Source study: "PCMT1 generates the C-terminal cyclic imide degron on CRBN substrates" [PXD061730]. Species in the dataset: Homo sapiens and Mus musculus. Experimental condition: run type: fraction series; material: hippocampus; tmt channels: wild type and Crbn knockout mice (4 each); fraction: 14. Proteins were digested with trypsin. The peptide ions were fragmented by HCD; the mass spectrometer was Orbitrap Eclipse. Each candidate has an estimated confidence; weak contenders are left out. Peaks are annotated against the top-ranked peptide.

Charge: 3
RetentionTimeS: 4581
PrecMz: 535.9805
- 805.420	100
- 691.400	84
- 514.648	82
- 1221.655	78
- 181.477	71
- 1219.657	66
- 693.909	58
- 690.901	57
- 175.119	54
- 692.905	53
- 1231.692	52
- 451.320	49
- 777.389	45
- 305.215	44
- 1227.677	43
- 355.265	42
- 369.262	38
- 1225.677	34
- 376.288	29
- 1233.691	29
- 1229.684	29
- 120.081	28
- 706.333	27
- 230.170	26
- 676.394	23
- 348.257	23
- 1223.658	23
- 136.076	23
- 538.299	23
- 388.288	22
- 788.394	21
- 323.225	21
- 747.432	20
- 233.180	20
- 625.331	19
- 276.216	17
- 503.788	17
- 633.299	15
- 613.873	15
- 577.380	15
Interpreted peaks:
y1: 175.119
y4: 538.299
y5: 625.331
b1++: 369.262
y7-CH4SO: 805.420
precursor-CH4SO+++: 514.648
immonium Y: 136.076
cleaved tag: 305.215
Call: (tmtpro)-K(tmtpro)PM(ox)SSYLR (90%)
Formula: C59[13C]14H122N14[15N]4O19S
Theoretical neutral mass: 1604.9205 Da
Precursor error: -0.5 ppm
Matched intensity: 25%
Backbone bonds with an ion: 4 of 7
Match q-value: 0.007
Observed mass: 1604.920 Da